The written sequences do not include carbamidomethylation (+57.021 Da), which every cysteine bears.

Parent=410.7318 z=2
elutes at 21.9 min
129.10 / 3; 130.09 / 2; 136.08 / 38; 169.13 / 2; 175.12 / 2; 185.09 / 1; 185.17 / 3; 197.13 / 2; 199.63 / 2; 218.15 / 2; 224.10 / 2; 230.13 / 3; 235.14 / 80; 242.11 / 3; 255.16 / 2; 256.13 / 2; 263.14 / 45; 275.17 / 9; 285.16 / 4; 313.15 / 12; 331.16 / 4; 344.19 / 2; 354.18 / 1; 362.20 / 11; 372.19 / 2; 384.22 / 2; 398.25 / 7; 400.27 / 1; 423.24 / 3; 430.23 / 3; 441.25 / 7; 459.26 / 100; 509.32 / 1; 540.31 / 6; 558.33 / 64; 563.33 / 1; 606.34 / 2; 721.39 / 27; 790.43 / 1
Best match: VYVPSGAK
ID confidence: 99%
Mods: none
Chemical formula: C38H61N9O11
Intensity explained: 91%
Bond coverage: 6 of 7
Protein: Cell division protein FtsZ (ftsZ, A0A916KM83)
Order not fixed by the main ion series: A7-K8
Peak labels:
ion	m/z
y1-H2O	129.10
y1-NH3	130.09
imm Y	136.08
int(VP-CO)	169.13
int(PS)	185.09
int(VP)	197.13
y2	218.15
int(PSG-H2O)	224.10
y5 2+	230.13
a2	235.14
int(PSG)	242.11
b2	263.14
y3	275.17
int(PSGA)	313.15
b3-H2O	344.19
b3	362.20
b4-H2O	441.25
b4	459.26
y6-H2O	540.31
y6	558.33
y7	721.39

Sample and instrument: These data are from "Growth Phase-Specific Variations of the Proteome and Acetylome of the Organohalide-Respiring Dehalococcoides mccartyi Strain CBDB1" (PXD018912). This one is from Dehalococcoides mccartyi CBDB1. The digestion used trypsin.